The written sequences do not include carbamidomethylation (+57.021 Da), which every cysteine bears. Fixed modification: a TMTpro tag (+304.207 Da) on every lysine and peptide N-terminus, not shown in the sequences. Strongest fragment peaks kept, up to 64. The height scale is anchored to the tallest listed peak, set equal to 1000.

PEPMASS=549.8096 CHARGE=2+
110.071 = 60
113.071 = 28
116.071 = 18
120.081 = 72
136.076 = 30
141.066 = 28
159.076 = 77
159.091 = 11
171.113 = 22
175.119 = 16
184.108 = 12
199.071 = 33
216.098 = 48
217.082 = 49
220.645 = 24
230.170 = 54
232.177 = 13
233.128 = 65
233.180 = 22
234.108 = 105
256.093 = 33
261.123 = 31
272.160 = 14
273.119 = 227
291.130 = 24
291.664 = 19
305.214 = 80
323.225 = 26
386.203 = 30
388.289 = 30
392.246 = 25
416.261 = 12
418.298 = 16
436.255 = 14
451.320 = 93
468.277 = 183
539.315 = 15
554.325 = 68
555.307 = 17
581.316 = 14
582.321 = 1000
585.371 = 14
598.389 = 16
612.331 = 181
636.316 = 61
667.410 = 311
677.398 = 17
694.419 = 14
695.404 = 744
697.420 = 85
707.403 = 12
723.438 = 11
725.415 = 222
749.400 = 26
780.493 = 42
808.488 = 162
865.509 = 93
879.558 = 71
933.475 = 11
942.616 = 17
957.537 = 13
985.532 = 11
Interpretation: YNILGTN [0.90]
PTMs: only the fixed ones
Precursor error: +0.4 ppm
Matched intensity: 69%
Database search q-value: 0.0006
Neutral mass: 1097.605 Da
Termini: one end was not made by the enzyme
Order not fixed by the main ion series: T6-N7
Matched peaks: immonium Y at 136.08, internal GT-H2O at 141.07, internal GT at 159.08, internal LG at 171.11, y2-H2O at 216.10, y2-NH3 at 217.08, y2 at 234.11, internal LGT at 272.16, y3-H2O at 273.12, y3 at 291.13, cleaved tag at 305.21, y4-H2O at 386.20, b1 at 468.28, a2 at 554.33, b2 at 582.32, a3 at 667.41, b3-H2O at 677.40, b3 at 695.40, a4 at 780.49, b4 at 808.49, b5 at 865.51

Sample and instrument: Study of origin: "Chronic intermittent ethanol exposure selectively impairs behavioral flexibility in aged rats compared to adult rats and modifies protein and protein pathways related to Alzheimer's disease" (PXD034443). The sample comes from Rattus norvegicus. Sample conditions: material: hippocampus; time: young adult (8 weeks old at start); tmt mix: ethanol gavage and water gavage rats; fraction: 8. The proteins had been digested by trypsin. Measurements were performed with Q Exactive HF as the instrument.